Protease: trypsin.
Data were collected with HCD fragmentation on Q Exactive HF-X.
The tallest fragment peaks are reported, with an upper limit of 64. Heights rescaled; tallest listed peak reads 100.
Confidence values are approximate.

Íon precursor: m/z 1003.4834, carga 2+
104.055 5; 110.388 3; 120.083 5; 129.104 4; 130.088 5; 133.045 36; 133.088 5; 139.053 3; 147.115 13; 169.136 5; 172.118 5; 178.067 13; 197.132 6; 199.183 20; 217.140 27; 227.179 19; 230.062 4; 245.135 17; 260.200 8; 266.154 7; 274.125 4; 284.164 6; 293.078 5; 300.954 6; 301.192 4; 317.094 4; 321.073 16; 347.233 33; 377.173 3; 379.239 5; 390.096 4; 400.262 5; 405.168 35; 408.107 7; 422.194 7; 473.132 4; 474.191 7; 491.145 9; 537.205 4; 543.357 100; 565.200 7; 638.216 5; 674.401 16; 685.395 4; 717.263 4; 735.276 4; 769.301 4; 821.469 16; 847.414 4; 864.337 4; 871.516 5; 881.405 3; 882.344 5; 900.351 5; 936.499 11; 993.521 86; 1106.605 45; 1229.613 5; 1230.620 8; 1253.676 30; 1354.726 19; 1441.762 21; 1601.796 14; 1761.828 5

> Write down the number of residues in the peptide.
17 residues in total.

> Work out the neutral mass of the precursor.
The value is 2004.952 Da, the product of (m/z − 1.00728) and 2.

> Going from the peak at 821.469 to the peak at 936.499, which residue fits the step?
Taking the difference yields 115.030, in agreement with aspartate (D), residue mass 115.027.

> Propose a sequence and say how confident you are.
MLC[+57.0215]C[+57.0215]STFLGDFMPVSIK, probability 0.99

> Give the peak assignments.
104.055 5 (imm(M)); 110.388 3 (unassigned); 120.083 5 (imm(F)); 129.104 4 (y1-H2O); 130.088 5 (y1-NH3); 133.045 36 (imm(C(cam))); 133.088 5 (unassigned); 139.053 3 (unassigned); 147.115 13 (y1); 169.136 5 (int PV-CO); 172.118 5 (unassigned); 178.067 13 (unassigned); 197.132 6 (int PV); 199.183 20 (unassigned); 217.140 27 (a2); 227.179 19 (unassigned); 230.062 4 (unassigned); 245.135 17 (b2); 260.200 8 (y2); 266.154 7 (int PVS-H2O); 274.125 4 (int LC[+57.0215]); 284.164 6 (int PVS); 293.078 5 (int C[+57.0215]C[+57.0215]-CO); 300.954 6 (unassigned); 301.192 4 (unassigned); 317.094 4 (unassigned); 321.073 16 (int C[+57.0215]C[+57.0215]); 347.233 33 (y3); 377.173 3 (a3); 379.239 5 (unassigned); 390.096 4 (int C[+57.0215]C[+57.0215]S-H2O); 400.262 5 (unassigned); 405.168 35 (b3); 408.107 7 (int C[+57.0215]C[+57.0215]S); 422.194 7 (unassigned); 473.132 4 (unassigned); 474.191 7 (unassigned); 491.145 9 (unassigned); 537.205 4 (a4); 543.357 100 (y5); 565.200 7 (b4); 638.216 5 (unassigned); 674.401 16 (y6); 685.395 4 (unassigned); 717.263 4 (unassigned); 735.276 4 (b6-H2O); 769.301 4 (unassigned); 821.469 16 (y7); 847.414 4 (unassigned); 864.337 4 (unassigned); 871.516 5 (unassigned); 881.405 3 (unassigned); 882.344 5 (b7-H2O); 900.351 5 (b7); 936.499 11 (y8); 993.521 86 (y9); 1106.605 45 (y10); 1229.613 5 (unassigned); 1230.620 8 (unassigned); 1253.676 30 (y11); 1354.726 19 (y12); 1441.762 21 (y13); 1601.796 14 (y14); 1761.828 5 (y15)

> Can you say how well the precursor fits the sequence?
Theoretical m/z = 1003.4663, thus error = +17.0 ppm.

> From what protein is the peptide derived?
Signal peptidase (CKN69_07365, A0A2R8A3B8, Carnobacterium divergens), residues 164 to 180; the same sequence is also encoded elsewhere (other genes: 2).